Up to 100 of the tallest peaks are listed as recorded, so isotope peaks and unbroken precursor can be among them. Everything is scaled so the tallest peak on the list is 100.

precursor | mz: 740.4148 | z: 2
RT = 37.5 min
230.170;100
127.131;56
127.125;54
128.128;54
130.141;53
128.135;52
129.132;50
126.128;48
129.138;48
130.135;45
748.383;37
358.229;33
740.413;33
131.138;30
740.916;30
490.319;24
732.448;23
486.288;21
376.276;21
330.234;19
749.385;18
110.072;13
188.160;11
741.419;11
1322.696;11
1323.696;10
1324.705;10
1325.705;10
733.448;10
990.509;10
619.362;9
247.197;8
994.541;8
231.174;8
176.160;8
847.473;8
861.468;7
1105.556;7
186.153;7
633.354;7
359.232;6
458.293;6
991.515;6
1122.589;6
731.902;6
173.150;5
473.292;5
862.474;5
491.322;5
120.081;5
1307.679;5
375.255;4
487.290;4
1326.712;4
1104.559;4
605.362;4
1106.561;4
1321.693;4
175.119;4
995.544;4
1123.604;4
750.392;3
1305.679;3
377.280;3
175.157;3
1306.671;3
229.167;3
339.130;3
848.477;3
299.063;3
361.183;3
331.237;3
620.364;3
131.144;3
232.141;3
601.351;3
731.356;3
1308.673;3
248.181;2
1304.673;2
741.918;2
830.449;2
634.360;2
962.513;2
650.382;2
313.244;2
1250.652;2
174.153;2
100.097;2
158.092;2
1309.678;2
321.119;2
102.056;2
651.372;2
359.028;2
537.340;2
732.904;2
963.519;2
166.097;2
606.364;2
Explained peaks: 376.276 y1; 490.319 y2; 619.362 y3; 732.448 y4; 847.473 y5; 994.541 y6; 358.229 b1; 486.288 b2; 633.354 b3; 748.383 b4; 861.468 b5; 990.509 b6; 1104.559 b7; 473.292 y2-NH3; 601.351 y3-H2O; 830.449 y5-NH3; 731.356 b4-NH3; 330.234 a1; 458.293 a2; 605.362 a3; 962.513 a6; 731.902 precursor-NH3++; 740.413 precursor++; 102.056 imm E; 120.081 imm F; 230.170 cleaved tag; 126.128 tag reporter; 127.125 tag reporter; 127.131 tag reporter; 128.128 tag reporter; 128.135 tag reporter; 129.132 tag reporter; 129.138 tag reporter; 130.135 tag reporter; 130.141 tag reporter; 131.138 tag reporter; 131.144 tag reporter; 231.174 cleaved tag 13C; 331.237 a1 13C; 359.232 b1 13C; 377.280 y1 13C; 487.290 b2 13C; 491.322 y2 13C; 606.364 a3 13C; 620.364 y3 13C; 634.360 b3 13C; 733.448 y4 13C; 740.916 precursor++ 13C; 741.419 precursor++ 13C2; 741.918 precursor++ 13C3; 749.385 b4 13C; 750.392 b4 13C2; 848.477 y5 13C; 862.474 b5 13C; 963.519 a6 13C; 991.515 b6 13C; 995.544 y6 13C
Likeliest peptide: (tmt)-QQFDLENK(tmt)
Estimated probability: 99%
Chemical formula: C60[13C]8H108N14[15N]2O20; Precursor error: +1.1 ppm; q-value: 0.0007; From protein: Phosphoglucomutase-1 (Pgm1, Q9D0F9); Protein's organism: Mus musculus; Neutral mass: 1478.815 Da; Order not fixed by the main ion series: none

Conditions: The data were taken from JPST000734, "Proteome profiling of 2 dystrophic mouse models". Species of origin: Mus musculus. Sample details: strain: C57BL/6 background; material: tibialis anterior muscle; health: mixed: healthy and Duchenne muscular dystrophy models; multiplexed genotypes: wild type, mdx, mdx52 (3 mice each); fraction: IEF fraction 21. Proteolytic enzyme: trypsin. Fragmentation was carried out by HCD, with Q Exactive as the instrument.